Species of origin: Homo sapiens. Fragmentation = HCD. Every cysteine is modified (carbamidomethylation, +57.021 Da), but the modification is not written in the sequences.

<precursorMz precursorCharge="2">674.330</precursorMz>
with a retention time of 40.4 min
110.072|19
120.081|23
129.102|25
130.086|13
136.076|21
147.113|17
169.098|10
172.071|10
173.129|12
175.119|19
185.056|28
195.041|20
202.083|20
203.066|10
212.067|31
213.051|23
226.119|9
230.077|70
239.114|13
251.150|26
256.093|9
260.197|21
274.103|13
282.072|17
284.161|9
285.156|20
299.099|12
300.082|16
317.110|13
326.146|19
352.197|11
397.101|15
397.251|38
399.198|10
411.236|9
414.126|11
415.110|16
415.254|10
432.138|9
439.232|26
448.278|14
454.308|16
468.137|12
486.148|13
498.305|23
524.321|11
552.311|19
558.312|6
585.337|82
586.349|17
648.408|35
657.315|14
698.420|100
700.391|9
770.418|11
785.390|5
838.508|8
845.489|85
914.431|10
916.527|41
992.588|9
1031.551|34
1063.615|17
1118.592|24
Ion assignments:
| m/z | ion |
|---|---|
| 110.072 | H immonium |
| 120.081 | F immonium |
| 129.102 | y1-H2O |
| 130.086 | y1-NH3 |
| 147.113 | y1 |
| 185.056 | int(SD-H2O) |
| 202.083 | a2 |
| 203.066 | int(SD) |
| 212.067 | b2-H2O |
| 213.051 | b2-NH3 |
| 230.077 | b2 |
| 239.114 | int(TH) |
| 251.150 | int(HL) |
| 256.093 | int(SDA-H2O) |
| 260.197 | y2 |
| 274.103 | int(SDA) |
| 299.099 | b3-H2O |
| 300.082 | b3-NH3 |
| 317.110 | b3 |
| 326.146 | int(STH) |
| 352.197 | int(THL) |
| 414.126 | b4-H2O |
| 415.110 | b4-NH3 |
| 432.138 | b4 |
| 439.232 | int(LSTH) |
| 486.148 | b5-NH3 |
| 498.305 | y4 |
| 585.337 | y5 |
| 698.420 | y6 |
| 845.489 | y7 |
| 916.527 | y8 |
| 1031.551 | y9 |
| 1118.592 | y10 |
Peptide call: DNSDAFLSTHLK - firm
Modified residues: none; Molecular formula: C58H90N16O21; Source protein: C3a anaphylatoxin chemotactic receptor (C3AR1, Q16581); Protein positions: 284-295; Taxon: Homo sapiens; Observed mass: 1346.645 Da; Order not shown by the fragments: D1-N2, T9-H10